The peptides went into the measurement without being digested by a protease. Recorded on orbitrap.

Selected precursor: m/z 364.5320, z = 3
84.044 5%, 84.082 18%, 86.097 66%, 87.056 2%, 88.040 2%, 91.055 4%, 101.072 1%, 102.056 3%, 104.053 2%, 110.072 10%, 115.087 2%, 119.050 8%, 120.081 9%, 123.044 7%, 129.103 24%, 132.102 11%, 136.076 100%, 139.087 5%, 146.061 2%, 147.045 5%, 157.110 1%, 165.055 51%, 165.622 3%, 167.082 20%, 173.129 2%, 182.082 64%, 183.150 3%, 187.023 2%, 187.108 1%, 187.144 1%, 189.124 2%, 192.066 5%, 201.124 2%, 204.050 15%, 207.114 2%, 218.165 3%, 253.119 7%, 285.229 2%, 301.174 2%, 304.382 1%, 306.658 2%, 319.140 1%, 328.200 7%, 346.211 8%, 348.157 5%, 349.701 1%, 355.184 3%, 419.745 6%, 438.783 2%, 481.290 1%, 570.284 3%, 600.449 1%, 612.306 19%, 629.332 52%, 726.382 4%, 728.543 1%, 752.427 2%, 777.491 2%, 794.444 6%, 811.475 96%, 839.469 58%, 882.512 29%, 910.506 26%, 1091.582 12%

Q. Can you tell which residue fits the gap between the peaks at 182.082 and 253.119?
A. The gap equals 71.037 and corresponds to alanine (A), which has a residue mass of 71.037.

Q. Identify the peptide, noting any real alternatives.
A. RMRANPLAY
P(correct): 0.99

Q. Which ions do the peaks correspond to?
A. 182.082 -> y1, 253.119 -> y2, 629.332 -> b5, 726.382 -> b6, 839.469 -> b7, 910.506 -> b8, 612.306 -> b5-17, 306.658 -> b5-17(2+), 355.184 -> b6-17(2+), 811.475 -> a7, 882.512 -> a8, 1091.582 -> precursor, 86.097 -> Imm-L/I, 87.056 -> Imm-N, 104.053 -> Imm-M, 136.076 -> Imm-Y

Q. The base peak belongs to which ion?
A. The peak at m/z 136.076 is the ion Imm-Y, which here means the immonium ion of tyrosine.

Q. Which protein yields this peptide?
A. Activating signal cointegrator 1 complex subunit 3 (ASCC3, Q8N3C0), residues 925 to 933.

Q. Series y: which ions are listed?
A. y1 and y2.

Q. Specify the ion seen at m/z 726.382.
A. At m/z 726.382 the ion is b6, which denotes the first 6 residues (RMRANP), charge 1+.